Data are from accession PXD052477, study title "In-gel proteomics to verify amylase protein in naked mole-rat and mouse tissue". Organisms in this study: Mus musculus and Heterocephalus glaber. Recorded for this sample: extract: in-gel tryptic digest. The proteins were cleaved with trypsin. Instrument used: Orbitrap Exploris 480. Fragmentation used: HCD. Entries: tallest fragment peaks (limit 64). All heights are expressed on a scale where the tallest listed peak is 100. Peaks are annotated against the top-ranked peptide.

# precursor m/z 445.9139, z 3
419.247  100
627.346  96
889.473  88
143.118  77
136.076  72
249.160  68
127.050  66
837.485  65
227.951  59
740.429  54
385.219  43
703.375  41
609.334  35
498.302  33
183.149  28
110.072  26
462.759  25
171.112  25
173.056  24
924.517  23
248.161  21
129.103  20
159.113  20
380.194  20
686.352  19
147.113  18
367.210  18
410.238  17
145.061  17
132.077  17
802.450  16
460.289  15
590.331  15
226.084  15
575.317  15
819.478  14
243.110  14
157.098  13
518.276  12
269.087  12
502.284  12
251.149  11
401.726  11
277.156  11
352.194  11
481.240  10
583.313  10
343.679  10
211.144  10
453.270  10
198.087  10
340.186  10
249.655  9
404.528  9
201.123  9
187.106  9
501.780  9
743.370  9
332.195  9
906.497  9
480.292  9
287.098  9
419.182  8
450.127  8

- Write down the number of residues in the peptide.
  Residue count: 13.

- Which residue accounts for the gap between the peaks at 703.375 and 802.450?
  That is a gap of 99.075, so it matches valine (V) (residue mass 99.068).

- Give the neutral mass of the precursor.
  1334.720 Da, found by subtracting 1.00728 from the m/z and multiplying the difference by 3.

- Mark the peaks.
  129.103 y1-H2O, 136.076 immonium Y, 143.118 a2, 147.113 y1, 171.112 b2, 201.123 y2-NH3, 332.195 y4, 343.679 y7-NH3²⁺, 352.194 y7²⁺, 401.726 y8²⁺, 460.289 y5, 501.780 y10²⁺, 575.317 y6, 583.313 y11²⁺, 686.352 y7-NH3, 703.375 y7, 802.450 y8, 889.473 y9

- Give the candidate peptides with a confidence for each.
  AVYISVQDKGGAK
Match probability: 99%
Likely interfering peptide: GDNQSPIELHTK/3 at m/z 446.89, with 173.056 b2, 248.161 y2, 287.098 b3, 385.219 y3, 498.302 y4, 627.346 y5, 740.429 y6, 837.485 y7, 924.517 y8